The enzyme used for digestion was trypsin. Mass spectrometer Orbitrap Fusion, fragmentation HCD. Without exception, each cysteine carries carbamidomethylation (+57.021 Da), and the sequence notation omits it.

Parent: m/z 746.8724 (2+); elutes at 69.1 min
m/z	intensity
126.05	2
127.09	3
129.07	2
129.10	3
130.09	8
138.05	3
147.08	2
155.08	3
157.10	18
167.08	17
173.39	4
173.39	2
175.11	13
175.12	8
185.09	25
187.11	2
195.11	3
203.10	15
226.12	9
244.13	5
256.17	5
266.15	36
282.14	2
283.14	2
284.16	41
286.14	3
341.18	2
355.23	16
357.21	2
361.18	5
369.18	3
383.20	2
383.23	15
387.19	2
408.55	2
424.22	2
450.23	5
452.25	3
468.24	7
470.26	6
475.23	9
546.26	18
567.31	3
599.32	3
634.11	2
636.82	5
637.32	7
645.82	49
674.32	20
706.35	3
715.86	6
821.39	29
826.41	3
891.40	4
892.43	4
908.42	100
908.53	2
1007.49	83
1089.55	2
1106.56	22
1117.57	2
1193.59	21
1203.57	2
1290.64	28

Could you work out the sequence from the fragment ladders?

The neutral mass is 1491.730 Da for the 2+ precursor at m/z 746.8724.

The y ladder begins at 19.018 (water plus a proton) and is read from the C-terminus:
y1 175.12: +156.10 = R
y 361.18: +186.06 = possibly W, or A + D, or E + G
y 475.23: +114.05 = N
y 546.26: +71.03 = A
y 674.32: +128.06 = Q
y 821.39: +147.07 = F
y 908.42: +87.03 = S
y 1007.49: +99.07 = V
y 1106.56: +99.07 = V
y 1193.59: +87.03 = S
y 1290.64: +97.05 = P
Intact peptide (MH+) less the final y ion: 202.10 = possibly A + M, or T + T

Beginning at a proton (1.007), read the b ions from the N-terminus:
b2 203.10: +202.09 = possibly A + M, or T + T
b4 387.19: +184.09 = possibly P + S

What the steps support is (202.09 Da)PSVVSFQAN(186.06 Da)R; they leave the rest open.

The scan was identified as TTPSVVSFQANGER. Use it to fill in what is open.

- TT: calculated 202.095, observed 202.09
- GE: calculated 186.064, observed 186.06
Peptide mass: 1491.732 Da (calculated).

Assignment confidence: 99%
Peak assignments: 908.42 is y8+, 1007.49 is y9+, 645.82 is y12++, 284.16 is int. PSV, 266.15 is int. PSV-H2O, 821.39 is y7+, 1290.64 is y12+, 185.09 is b2-H2O+, 1106.56 is y10+, 1193.59 is y11+, 674.32 is y6+, 546.26 is y5+, 383.23 is int. PSVV, 203.10 is b2+, 175.11 is a2+, 475.23 is y4+, 175.12 is y1+, 637.32 is y12-NH3++, 468.24 is b5-H2O+, 470.26 is int. PSVVS, 636.82 is y12-H2O++, 361.18 is y3+, 891.40 is y8-NH3+, 369.18 is b4-H2O+, 567.31 is b6-H2O+, 286.14 is int. TPS, 187.11 is int. SV, 387.19 is b4+, 282.14 is b3-H2O+